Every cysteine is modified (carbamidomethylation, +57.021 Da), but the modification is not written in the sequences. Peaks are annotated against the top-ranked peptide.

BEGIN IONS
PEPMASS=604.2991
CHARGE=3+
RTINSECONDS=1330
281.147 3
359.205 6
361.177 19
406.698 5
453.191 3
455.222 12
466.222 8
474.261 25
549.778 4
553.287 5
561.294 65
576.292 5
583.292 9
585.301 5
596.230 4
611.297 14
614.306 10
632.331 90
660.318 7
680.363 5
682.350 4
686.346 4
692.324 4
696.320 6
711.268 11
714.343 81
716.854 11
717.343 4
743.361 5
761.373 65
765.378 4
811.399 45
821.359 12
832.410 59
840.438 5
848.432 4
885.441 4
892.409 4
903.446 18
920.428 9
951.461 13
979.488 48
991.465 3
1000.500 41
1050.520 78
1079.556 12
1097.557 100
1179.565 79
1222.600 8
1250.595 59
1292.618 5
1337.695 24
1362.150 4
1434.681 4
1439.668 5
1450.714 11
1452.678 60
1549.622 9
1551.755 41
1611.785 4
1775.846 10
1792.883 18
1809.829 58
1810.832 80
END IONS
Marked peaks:
  281.147 y5^2+
  359.205 b3
  361.177 y3
  453.191 int. PEEP
  474.261 y4
  561.294 y5
  585.301 b5
  632.331 y6
  660.318 b13-H2O^2+
  686.346 a6
  714.343 b6
  716.854 b14-H2O^2+
  717.343 b14-NH3^2+
  743.361 y7-H2O
  761.373 y7
  811.399 b7
  832.410 y8
  840.438 y16^2+
  885.441 y9-H2O
  903.446 y9
  979.488 b9
  1000.500 y10
  1050.520 b10
  1097.557 y11
  1179.565 b11
  1222.600 a12
  1250.595 b12
  1434.681 y14-H2O
  1450.714 b14
  1452.678 y14
  1551.755 y15
Ranked matches:
1) MKVPEEPPAAEASLADR (0.99)
Modified residues: none
Molecular formula: C77H127N21O27S
Calculated monoisotopic mass: 1809.8931 Da
Mass error: -9.7 ppm
Explained intensity: 73%
Protein: AMP-activated protein kinase glycogen-binding domain-containing protein (PDIGIT_LOCUS15635, A0A9W4USU9)
Location: 551-567
Neutral mass: 1809.875 Da

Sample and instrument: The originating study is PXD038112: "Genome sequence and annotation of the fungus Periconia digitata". The sample was taken from Periconia digitata. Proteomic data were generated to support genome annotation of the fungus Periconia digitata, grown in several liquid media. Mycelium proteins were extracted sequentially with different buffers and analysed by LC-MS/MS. Sample conditions: strain: Y3 (CNCM I-4278); material: mycelium. Digested with trypsin. Instrument | timsTOF Pro.